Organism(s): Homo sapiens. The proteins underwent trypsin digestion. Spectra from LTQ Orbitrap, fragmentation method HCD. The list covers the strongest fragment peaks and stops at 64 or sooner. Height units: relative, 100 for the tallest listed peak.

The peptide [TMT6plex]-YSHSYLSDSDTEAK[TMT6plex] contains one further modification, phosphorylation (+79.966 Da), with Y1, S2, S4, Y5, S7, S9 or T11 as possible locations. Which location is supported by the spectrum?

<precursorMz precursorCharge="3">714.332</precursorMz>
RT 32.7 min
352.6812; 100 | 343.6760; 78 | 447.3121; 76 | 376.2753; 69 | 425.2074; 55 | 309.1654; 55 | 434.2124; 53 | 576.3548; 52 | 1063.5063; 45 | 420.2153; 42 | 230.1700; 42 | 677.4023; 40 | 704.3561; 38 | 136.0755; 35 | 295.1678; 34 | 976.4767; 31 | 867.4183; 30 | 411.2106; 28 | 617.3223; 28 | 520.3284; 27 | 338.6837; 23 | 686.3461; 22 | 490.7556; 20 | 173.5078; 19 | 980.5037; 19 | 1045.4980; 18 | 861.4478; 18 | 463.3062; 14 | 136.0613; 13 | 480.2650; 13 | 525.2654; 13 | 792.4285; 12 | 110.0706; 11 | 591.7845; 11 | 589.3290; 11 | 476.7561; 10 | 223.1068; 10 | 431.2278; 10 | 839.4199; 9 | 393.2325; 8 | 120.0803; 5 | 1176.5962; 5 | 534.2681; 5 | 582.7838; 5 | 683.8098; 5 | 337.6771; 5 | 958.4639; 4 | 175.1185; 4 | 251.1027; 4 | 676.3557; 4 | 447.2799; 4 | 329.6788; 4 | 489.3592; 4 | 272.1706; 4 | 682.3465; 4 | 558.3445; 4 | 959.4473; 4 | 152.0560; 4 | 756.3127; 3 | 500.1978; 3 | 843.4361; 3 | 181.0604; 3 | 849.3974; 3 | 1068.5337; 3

The modification is on S9: [TMT6plex]-YSHSYLSDS[Phospho]DTEAK[TMT6plex]. Compatible with b7^2 at 534.2681 and b8^2 at 591.7845: S9. Not compatible: S7. Compatible with y4 at 677.4023 and y5 at 792.4285: S9. Not compatible: T11. A fit to b5^2 at 434.2124, b6^2 at 490.7556 and b5 at 867.4183 is obtained with S9 and not with Y5.

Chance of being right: 99%
Assigned peaks:
b4^2 352.6812
b4-H2O^2 343.6760
y2 447.3121
y1 376.2753
b5-H2O^2 425.2074
b3^2 309.1654
b5^2 434.2124
y3 576.3548
y8-H3PO4 1063.5063
cleaved tag 230.1700
y4 677.4023
b4 704.3561
immonium Y 136.0755
y7-H3PO4 976.4767
b5 867.4183
b3 617.3223
b4-H2O 686.3461
b6^2 490.7556
b6 980.5037
y6-H3PO4 861.4478
b2 480.2650
b7-H2O^2 525.2654
y5 792.4285
immonium H 110.0706
b8^2 591.7845
a3 589.3290
internal SY-CO 223.1068
y6-H3PO4^2 431.2278
a5 839.4199
b1 393.2325
y9-H3PO4 1176.5962
b7^2 534.2681
b8-H2O^2 582.7838
b10-H3PO4^2 683.8098
internal SY 251.1027
a4 676.3557
y3-H2O 558.3445